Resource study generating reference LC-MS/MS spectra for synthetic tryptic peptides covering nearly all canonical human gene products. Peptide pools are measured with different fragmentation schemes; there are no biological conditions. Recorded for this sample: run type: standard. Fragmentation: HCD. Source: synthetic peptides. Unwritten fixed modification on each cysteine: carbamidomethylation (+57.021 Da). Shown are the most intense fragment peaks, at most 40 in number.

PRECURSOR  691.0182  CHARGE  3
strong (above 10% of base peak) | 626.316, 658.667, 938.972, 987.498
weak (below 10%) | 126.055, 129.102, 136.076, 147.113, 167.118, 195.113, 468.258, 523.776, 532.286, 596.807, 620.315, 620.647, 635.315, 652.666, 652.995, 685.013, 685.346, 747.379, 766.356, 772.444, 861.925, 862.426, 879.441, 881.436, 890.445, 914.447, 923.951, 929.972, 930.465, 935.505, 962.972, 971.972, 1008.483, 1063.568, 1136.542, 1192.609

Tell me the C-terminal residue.
Lysine, i.e. K.

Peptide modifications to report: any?
None.

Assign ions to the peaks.
147.11 y1+, 772.44 y7+, 935.51 y8+, 468.26 y8++, 1063.57 y9+, 532.29 y9++, 1192.61 y10+, 596.81 y10++, 747.38 y13++, 890.45 y16++, 938.97 y17++, 626.32 y17+++, 987.50 y18++, 658.67 y18+++, 195.11 b2+, 635.32 b7+, 766.36 b8+, 879.44 b9+, 1008.48 b10+, 1136.54 b11+, 962.97 b18++, 129.10 y1-H2O+, 523.78 y9-NH3++, 881.44 y16-H2O++, 929.97 y17-H2O++, 930.47 y17-NH3++, 167.12 a2+, 685.01 precursor-H2O+++, 685.35 precursor-NH3+++, 136.08 Imm-Y

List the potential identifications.
PPPGTQGMLEQYLNRGGQK (confidence 0.99)